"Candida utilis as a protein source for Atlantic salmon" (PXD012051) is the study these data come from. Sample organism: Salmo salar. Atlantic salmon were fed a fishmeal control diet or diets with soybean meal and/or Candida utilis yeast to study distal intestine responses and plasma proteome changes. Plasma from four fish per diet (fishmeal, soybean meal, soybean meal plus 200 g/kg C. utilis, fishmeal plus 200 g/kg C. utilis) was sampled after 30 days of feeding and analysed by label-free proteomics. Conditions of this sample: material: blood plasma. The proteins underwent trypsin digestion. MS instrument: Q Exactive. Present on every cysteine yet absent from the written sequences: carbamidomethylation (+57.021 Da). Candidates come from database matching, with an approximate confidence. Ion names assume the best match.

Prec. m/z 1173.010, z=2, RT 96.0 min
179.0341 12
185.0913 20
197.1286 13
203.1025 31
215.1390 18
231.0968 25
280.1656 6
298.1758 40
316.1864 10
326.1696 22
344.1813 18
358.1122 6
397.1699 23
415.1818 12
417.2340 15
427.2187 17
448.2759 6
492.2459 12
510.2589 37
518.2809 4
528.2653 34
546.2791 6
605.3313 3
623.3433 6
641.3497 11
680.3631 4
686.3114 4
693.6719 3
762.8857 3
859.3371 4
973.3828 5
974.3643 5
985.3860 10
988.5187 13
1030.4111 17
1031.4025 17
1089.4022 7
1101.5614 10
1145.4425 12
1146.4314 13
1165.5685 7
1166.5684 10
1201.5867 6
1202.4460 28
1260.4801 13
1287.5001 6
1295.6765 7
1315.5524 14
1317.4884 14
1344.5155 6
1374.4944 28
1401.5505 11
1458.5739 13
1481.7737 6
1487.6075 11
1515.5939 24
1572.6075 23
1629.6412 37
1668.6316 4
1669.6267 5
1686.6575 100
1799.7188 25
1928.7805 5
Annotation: {"185.0913": "b2-H2O", "197.1286": "int. TI-H2O", "203.1025": "b2", "215.1390": "int. TI", "231.0968": "int. TE", "298.1758": "b3-H2O", "316.1864": "b3", "326.1696": "int. ITE-H2O", "344.1813": "int. ITE", "417.2340": "b4", "518.2809": "a5", "528.2653": "b5-H2O", "546.2791": "b5", "641.3497": "b6-H2O", "985.3860": "y9", "1287.5001": "y13", "1344.5155": "y14", "1401.5505": "y15", "1458.5739": "y16", "1515.5939": "y17", "1572.6075": "y18", "1629.6412": "y19", "1668.6316": "y20-H2O", "1669.6267": "y20-NH3", "1686.6575": "y20", "1799.7188": "y21", "1928.7805": "y22"}
Best match: TTITELGGGGGGGGGGMRGDGDGDFF, probability 99%
Mods: none; Molecular formula: C96H145N29O38S; Calculated monoisotopic mass: 2344.0026 Da; Backbone bonds with an ion: 13 of 25; Protein: Fibrinogen alpha chain (LOC106578169, A0A1S3N9Y0); Residues: 310-335; Species: Salmo salar; Precursor neutral mass: 2344.005 Da; Cleavage: one end was not made by the enzyme; Residues whose order the peaks leave open: G14-M17, R18-F26